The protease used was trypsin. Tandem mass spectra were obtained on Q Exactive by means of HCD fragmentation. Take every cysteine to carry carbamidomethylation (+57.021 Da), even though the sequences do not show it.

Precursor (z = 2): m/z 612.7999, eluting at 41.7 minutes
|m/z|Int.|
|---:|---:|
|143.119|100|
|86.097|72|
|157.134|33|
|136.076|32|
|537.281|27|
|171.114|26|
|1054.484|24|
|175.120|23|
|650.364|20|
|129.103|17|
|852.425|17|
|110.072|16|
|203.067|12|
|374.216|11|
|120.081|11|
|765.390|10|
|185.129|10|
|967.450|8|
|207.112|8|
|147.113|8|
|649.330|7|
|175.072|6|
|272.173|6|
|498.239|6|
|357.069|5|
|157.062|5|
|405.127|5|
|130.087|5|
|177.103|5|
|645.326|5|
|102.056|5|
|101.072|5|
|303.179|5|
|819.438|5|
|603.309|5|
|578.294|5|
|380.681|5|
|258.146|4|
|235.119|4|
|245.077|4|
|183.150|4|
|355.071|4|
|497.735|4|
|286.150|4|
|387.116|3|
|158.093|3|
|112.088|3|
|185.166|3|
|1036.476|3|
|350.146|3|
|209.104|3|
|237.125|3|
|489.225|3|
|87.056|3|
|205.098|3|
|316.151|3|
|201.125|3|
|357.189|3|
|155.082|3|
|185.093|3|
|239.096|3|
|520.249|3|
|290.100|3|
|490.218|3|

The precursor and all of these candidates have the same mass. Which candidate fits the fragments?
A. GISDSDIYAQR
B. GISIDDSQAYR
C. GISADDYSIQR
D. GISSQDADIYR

A, i.e. GISDSDIYAQR. Tally of matched b and y ions: 11 for A, 6 for B, 6 for C and 5 for D.

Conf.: very strong, 99%
Assignments: 86.097 is imm. L/I, 101.072 is imm. Q, 112.088 is imm. R-NH3, 136.076 is imm. Y, 143.119 is a(2), 158.093 is y(1)-NH3, 171.114 is b(2), 175.072 is int. SD-CO, 175.120 is y(1), 201.125 is int. IS, 203.067 is int. SD, 258.146 is b(3), 286.150 is y(2)-NH3, 290.100 is int. SDS, 303.179 is y(2), 316.151 is int. ISD, 357.189 is y(3)-NH3, 374.216 is y(3), 405.127 is int. SDSD, 520.249 is y(4)-NH3, 537.281 is y(4), 650.364 is y(5), 765.390 is y(6), 852.425 is y(7), 967.450 is y(8), 1036.476 is y(9)-H2O, 1054.484 is y(9)